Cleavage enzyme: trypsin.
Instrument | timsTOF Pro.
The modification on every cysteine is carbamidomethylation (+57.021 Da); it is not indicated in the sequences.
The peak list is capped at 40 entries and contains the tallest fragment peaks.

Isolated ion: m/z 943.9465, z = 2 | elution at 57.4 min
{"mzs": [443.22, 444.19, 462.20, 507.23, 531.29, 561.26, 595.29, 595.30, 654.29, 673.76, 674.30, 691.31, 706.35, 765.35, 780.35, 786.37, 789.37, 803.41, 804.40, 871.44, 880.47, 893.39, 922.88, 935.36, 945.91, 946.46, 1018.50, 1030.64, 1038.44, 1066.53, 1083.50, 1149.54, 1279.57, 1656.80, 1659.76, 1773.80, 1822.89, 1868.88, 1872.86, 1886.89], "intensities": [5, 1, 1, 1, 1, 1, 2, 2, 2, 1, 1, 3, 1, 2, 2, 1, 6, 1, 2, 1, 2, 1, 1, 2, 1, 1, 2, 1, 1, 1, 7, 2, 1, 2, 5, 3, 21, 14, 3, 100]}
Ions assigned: 1886.89 p | 1083.50 y9 | 789.37 y7 | 1659.76 y14 | 1773.80 y15 | 691.31 b6 | 595.29 y5 | 804.40 b7 | 531.29 y5-CH4SO | 786.37 b7-H2O | 462.20 b4 | 444.19 b4-H2O
Assignment: INSM(ox)QTIFFGHGPM(ox)FK (prob. 90%)
Modifications: oxidation on M4 and oxidation on M14
Formula: C86H127N21O23S2
Precursor error: -3.7 ppm
Bonds covered: 7 of 15
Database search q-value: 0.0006
Neutral mass: 1885.878 Da
Residues the ladder does not order: S3-M4, Q5-T6, G10-H11, G12-K16